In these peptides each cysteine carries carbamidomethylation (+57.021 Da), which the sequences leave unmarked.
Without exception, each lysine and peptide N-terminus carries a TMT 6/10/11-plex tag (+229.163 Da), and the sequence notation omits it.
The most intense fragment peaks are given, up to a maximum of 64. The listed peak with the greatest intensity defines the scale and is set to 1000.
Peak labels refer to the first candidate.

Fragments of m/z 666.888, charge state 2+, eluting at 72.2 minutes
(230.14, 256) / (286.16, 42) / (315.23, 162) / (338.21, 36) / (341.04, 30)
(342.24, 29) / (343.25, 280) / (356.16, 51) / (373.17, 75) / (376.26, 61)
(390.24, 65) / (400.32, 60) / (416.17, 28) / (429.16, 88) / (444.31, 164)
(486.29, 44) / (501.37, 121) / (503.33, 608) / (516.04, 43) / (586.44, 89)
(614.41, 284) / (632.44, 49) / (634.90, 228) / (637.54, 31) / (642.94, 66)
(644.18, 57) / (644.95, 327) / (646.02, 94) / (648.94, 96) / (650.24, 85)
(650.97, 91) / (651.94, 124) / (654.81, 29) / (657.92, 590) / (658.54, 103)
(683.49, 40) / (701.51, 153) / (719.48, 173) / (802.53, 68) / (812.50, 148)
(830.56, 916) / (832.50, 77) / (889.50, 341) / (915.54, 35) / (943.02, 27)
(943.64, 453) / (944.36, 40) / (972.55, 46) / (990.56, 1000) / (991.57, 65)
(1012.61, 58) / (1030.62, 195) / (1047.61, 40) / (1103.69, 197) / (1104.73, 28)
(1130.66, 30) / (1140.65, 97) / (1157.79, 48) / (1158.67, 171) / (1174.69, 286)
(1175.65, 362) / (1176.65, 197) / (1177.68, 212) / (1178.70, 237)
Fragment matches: y2-17 286.16 | a1 315.23 | b1 343.25 | y3-17 373.17 | y3 390.24 | b2 444.31 | y4-17 486.29 | b3 501.37 | y4 503.33 | a4 586.44 | b4 614.41 | y5 632.44 | precursor-18^2 657.92 | b5-18 683.49 | b5 701.51 | y6 719.48 | a6 802.53 | b6-18 812.50 | b6 830.56 | y7 832.50 | y8 889.50 | b7 943.64 | y9-18 972.55 | y9 990.56 | y9 isotope 991.57 | b8-18 1012.61 | b8 1030.62 | a9 1130.66 | b9-18 1140.65 | b9 1158.67
Likeliest peptide: LTGLSEISQR
Reliability: firm, 99%
PTMs: only the fixed ones | Molecular formula: C54[13C]4H102N15[15N]O19 | Theoretical neutral mass: 1331.7612 Da | Matched intensity: 64% | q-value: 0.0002

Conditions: Derived from Homo sapiens. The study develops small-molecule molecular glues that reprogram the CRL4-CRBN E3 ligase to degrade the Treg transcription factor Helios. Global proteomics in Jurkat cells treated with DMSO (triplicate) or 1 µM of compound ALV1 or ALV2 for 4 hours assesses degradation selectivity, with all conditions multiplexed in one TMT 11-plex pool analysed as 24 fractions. Sample conditions: run type: fraction series; strain: Jurkat; material: cells; health: T-cell acute lymphoblastic leukemia cell line; time: 4 hours; tmt channels: vehicle (DMSO) x3, ALV1 1 µM, ALV2 1 µM; fraction: 9. Digestion enzyme: trypsin. Instrument: Orbitrap Fusion Lumos (fragmentation by CID). MS2 resolution: low (0.5 m/z tolerance).